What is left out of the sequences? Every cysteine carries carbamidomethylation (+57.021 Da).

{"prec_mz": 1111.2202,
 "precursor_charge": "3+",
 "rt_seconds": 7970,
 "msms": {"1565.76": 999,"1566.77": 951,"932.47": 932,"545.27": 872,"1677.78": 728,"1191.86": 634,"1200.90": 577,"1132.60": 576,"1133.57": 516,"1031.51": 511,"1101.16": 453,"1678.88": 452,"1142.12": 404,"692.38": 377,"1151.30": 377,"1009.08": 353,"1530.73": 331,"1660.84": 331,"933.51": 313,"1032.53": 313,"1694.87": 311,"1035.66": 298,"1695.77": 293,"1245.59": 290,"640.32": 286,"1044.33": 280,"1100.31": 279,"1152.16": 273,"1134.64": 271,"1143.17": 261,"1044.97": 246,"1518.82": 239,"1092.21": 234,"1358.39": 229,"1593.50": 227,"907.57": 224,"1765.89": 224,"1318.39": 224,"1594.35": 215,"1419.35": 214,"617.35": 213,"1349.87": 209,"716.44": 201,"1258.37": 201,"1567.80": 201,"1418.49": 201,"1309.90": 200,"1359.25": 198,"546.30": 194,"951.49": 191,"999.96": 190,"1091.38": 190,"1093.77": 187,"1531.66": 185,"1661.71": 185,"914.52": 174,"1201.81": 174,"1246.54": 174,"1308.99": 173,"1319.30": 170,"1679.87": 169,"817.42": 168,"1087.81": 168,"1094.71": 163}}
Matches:
1) DPGNLTVETSDSQDKLLSDALTVDTVDANAVK, fairly confident, 90%
Mods: none
Calculated monoisotopic mass: 3330.6315 Da
Error: +2.2 ppm
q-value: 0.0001
Neutral mass: 3330.639 Da
Stretches of unproven order: D1-L5, T6-V7, E8-L17, S18-A20, D27-V31
Peak identities: y9 = 932.47, b23^2 = 1200.90, y11 = 1132.60, y11 iso1 = 1133.57, y10 = 1031.51, b22-18^2 = 1142.12, b22^2 = 1151.30, y9 iso1 = 933.51, y10 iso1 = 1032.53, y12 = 1245.59, b20^2 = 1044.33, y15 = 1518.82, b26^2 = 1358.39, b31^2 = 1593.50, b17^2 = 907.57, y25^2 = 1318.39, y6 = 617.35, y7 = 716.44, b24^2 = 1258.37, y27^2 = 1418.49, y9-18 = 914.52, y12 iso1 = 1246.54, b25^2 or y25-18^2 = 1308.99, y8 = 817.42

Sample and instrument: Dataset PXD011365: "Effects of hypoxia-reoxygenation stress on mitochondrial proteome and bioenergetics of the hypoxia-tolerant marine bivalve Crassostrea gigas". The sample material stems from Magallana gigas. Sample details: material: gill mitochondria; extract: phosphoprotein-enriched mitochondrial proteins. Proteins were proteolysed with trypsin. Spectra were acquired by CID fragmentation. MS2 resolution: low (0.5 m/z tolerance).